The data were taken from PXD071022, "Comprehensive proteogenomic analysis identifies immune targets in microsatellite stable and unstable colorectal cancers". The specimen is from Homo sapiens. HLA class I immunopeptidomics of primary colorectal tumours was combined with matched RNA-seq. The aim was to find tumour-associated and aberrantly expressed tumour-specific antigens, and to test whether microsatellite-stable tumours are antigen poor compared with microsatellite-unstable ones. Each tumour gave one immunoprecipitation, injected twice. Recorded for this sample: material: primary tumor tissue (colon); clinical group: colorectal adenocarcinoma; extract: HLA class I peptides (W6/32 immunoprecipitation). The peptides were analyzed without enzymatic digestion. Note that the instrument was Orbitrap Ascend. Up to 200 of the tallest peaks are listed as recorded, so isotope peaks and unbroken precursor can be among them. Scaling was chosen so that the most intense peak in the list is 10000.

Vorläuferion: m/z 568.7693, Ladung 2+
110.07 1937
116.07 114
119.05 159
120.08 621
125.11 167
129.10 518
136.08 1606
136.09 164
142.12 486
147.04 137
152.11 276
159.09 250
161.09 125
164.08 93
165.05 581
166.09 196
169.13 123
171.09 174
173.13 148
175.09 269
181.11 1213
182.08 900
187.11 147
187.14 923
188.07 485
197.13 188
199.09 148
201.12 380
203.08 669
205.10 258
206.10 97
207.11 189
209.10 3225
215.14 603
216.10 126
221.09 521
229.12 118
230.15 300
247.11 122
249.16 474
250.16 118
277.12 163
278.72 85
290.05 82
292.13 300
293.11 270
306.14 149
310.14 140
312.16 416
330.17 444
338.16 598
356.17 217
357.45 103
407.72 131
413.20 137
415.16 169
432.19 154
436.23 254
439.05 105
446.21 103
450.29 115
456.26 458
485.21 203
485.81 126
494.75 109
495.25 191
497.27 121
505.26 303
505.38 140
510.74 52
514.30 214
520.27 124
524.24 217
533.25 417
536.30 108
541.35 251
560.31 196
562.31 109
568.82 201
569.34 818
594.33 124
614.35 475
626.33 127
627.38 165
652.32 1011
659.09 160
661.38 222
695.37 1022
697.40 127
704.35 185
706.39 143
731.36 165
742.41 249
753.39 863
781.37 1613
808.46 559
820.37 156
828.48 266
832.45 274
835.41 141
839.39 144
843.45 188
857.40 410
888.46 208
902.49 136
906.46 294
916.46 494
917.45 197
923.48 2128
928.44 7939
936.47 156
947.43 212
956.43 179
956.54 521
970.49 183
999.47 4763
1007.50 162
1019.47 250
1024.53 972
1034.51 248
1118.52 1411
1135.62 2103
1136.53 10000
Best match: HAFEFMQRA [0.99]
Modified residues: none; Chemical formula: C51H73N15O13S; Theoretical neutral mass: 1135.5233 Da; Backbone bonds with an ion: 6 of 8; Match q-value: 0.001; From protein: NELL2-interacting cell ontogeny regulator 1 (NICOL1, Q5BLP8); Protein's organism: Homo sapiens; Neutral mass: 1135.524 Da; Stretches of unproven order: M6-R8
Identified fragments: {"1136.53": "precursor", "928.44": "y7", "999.47": "y8", "209.10": "b2", "110.07": "imm H", "781.37": "y6", "181.11": "a2", "652.32": "y5", "120.08": "imm F", "338.16": "b3-H2O", "505.26": "y4", "524.24": "b8++", "356.17": "b3", "485.21": "b4"}
Further peaks fit a co-eluting peptide: LTDITKGVQY (2+, m/z 569.31): y1 182.08, b2 215.14, y2 310.14, b3 330.17, y5 594.33, y6 695.37, y7 808.46, b8 828.48, y8 923.48, b9 956.54, y9 1024.53